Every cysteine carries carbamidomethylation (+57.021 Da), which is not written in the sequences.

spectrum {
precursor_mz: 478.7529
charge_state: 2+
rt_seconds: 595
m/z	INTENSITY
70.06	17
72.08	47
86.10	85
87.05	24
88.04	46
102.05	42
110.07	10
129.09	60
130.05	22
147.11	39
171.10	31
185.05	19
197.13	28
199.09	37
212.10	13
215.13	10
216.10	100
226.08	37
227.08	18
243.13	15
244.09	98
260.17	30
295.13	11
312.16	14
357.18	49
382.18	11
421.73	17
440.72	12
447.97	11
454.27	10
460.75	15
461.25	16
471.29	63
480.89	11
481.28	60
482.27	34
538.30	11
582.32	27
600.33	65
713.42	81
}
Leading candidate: NEIEPNIK [very high]
Formula: C41H69N11O15
Calculated mass: 955.4975 Da
Precursor error: -6.5 ppm
Share of listed intensity explained: 58%
Taxon: Pseudomonas taiwanensis
Order taken from the database: P5-I7
Ions assigned: 70.06 -> P immonium, 86.10 -> L/I immonium, 87.05 -> a1, 102.05 -> E immonium, 147.11 -> y1, 212.10 -> int PN, 216.10 -> a2, 226.08 -> b2-H2O, 243.13 -> int EI, 244.09 -> b2, 357.18 -> b3, 421.73 -> y7 2+, 454.27 -> y4-NH3, 471.29 -> y4, 582.32 -> y5-H2O, 600.33 -> y5, 713.42 -> y6

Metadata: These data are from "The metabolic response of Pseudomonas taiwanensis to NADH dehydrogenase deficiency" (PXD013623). The sample is from Pseudomonas taiwanensis. Cells sampled at OD600 0.5, 2.5 and after glucose depletion; proteins extracted from biomass and prepared for shotgun proteomics by a published protocol; LC-MS on an Agilent 6550 iFunnel Q-TOF. Sample conditions: strain: VLB120; material: cells. Digest: trypsin. The peptides were measured on 6550 iFunnel Q-TOF LC/MS.